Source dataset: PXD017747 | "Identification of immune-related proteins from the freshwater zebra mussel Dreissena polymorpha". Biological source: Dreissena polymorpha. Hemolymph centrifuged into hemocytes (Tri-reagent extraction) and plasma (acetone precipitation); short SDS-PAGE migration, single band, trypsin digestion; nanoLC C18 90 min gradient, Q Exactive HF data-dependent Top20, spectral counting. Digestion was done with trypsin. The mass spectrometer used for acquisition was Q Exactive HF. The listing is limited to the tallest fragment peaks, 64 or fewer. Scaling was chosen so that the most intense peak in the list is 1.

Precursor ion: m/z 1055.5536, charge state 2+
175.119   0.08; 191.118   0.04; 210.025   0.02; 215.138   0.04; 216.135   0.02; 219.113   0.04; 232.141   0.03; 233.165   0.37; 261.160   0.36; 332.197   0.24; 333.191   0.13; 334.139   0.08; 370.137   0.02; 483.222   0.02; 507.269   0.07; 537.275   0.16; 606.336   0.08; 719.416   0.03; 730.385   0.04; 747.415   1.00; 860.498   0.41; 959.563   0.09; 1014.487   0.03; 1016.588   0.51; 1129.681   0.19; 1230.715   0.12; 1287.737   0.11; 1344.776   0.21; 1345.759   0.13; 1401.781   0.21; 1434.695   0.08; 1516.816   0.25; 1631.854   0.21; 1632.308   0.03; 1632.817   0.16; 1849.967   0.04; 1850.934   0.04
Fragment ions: 175.12 y1+ +R, 232.14 y2+ +G, 333.19 y3+ +T, 537.28 y5+ +GF, 747.42 y7+ +PL, 860.50 y8+ +L, 959.56 y9+ +V, 1016.59 y10+ +G, 1129.68 y11+ +L, 1230.72 y12+ +T, 1287.74 y13+ +G, 1344.78 y14+ +G, 1401.78 y15+ +G, 1516.82 y16+ +N[Deamidated], 1631.85 y17+ +D, 1849.97 y19+ +AF, 261.16 b2+ +FI, 332.20 b3+ +A, 730.39 y7-NH3+, 233.17 a2+, 191.12 int AF-CO, 215.14 int TL, 219.11 int AF, 334.14 int AFD
Call: FIAFDN[Deamidated]GGGTLGVLPLGFTGR
Confidence: 99%
Other contenders: none
Modified residues: deamidation on N6; Formula: C98H148N24O28; Calculated monoisotopic mass: 2109.0895 Da; Share of listed intensity explained: 87%; Bonds covered: 17 of 20; Protein match: Coronin (DPMN_056136, A0A9D4CR63); Protein positions: 46-66; Taxon: Dreissena polymorpha